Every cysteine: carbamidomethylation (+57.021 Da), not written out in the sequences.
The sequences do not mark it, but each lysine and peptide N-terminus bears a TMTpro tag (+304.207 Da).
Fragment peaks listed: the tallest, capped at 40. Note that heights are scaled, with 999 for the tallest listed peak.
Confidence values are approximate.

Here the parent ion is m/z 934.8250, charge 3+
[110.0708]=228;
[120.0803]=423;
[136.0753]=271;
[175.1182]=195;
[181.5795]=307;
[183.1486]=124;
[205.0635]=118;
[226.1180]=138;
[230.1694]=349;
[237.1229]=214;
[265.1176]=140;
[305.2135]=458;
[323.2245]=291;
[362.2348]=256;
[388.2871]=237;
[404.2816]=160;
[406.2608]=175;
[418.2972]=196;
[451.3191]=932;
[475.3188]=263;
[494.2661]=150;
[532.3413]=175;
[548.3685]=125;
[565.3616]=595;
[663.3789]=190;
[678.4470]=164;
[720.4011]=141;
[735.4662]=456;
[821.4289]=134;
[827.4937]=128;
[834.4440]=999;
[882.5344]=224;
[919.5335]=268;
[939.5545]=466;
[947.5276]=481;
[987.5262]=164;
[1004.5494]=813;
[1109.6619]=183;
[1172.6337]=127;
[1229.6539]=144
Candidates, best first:
#1 GIGMGNLGPAGMGM[Oxidation]EGIGFGINK (0.55)
#2 GIGMGNLGPAGM[Oxidation]GMEGIGFGINK (0.45)
Source protein: Heterogeneous nuclear ribonucleoprotein M (Hnrnpm, Q9D0E1)
Residues: 322-344
Organism: Mus musculus
Precursor neutral mass: 2801.453 Da
Fragment matches, assuming the first: 451.32 y1, 565.36 y2, 678.45 y3, 735.47 y4, 882.53 y5, 939.55 y6, 1109.66 y8, 362.23 b1, 475.32 b2, 532.34 b3, 663.38 b4, 720.40 b5, 834.44 b6, 947.53 b7, 1004.55 b8, 1172.63 b10, 1229.65 b11, 987.53 b8-NH3, 919.53 a7, 205.06 int GM[Oxidation], 226.12 int GPA, 120.08 Imm-F, 305.21 cleaved tag

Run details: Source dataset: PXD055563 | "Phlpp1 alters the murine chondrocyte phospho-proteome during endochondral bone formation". The material is from Mus musculus. Experimental condition: material: chondrocytes; extract: total protein (unenriched); fraction: 02. Protein digestion was performed with trypsin. Mass spectrometer: Orbitrap Fusion Lumos.